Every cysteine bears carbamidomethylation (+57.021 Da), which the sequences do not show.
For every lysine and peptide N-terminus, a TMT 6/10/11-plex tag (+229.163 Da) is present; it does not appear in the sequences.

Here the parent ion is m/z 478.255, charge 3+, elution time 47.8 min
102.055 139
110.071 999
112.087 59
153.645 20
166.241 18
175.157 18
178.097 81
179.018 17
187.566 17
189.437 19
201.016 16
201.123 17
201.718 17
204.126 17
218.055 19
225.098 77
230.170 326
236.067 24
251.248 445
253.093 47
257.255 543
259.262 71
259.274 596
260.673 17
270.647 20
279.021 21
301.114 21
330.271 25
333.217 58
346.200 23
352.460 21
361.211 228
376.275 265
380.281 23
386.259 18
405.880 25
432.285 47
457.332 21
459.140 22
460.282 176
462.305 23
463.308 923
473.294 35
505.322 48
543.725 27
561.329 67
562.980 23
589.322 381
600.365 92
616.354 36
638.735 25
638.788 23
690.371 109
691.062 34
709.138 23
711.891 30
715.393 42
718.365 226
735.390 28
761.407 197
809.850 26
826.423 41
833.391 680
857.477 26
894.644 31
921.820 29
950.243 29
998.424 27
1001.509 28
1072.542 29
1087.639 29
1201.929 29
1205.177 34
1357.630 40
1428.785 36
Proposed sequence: MVEEDHSK (prob. 0.99)
Modifications: only the fixed ones
Molecular formula: C55[13C]8H103N13[15N]2O20S
Share of listed intensity explained: 61%
Backbone bonds with an ion: 7 of 7
From protein: Reticulocalbin-3 (MGAL_10B027368, A0A8B6F3F2)
Residues: 167-174
Protein's organism: Mytilus galloprovincialis
Residues the ladder does not order: none
Labelled peaks: 110.071 (immonium H), 463.308 (y2), 833.391 (b5), 589.322 (b3), 230.170 (cleaved tag), 376.275 (y1), 361.211 (b1), 718.365 (b4), 460.282 (b2), 102.055 (immonium E), 690.371 (a4), 600.365 (y3), 225.098 (internal HS), 561.329 (a3), 333.217 (a1), 432.285 (a2), 253.093 (internal DH), 715.393 (y4), 826.423 (y5-H2O), 1072.542 (y7)

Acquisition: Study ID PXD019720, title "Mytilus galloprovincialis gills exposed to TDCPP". The sample was sourced from Mytilus galloprovincialis. Sample conditions: run type: fraction series; material: gills; mixed conditions: control, solvent control (acetone) and TDCPP 10 µg/L at 7 and 28 days; extract: high pH reversed-phase peptide fraction; fraction: fraction 1. The digest was prepared with trypsin. Which instrument? LTQ Orbitrap Elite.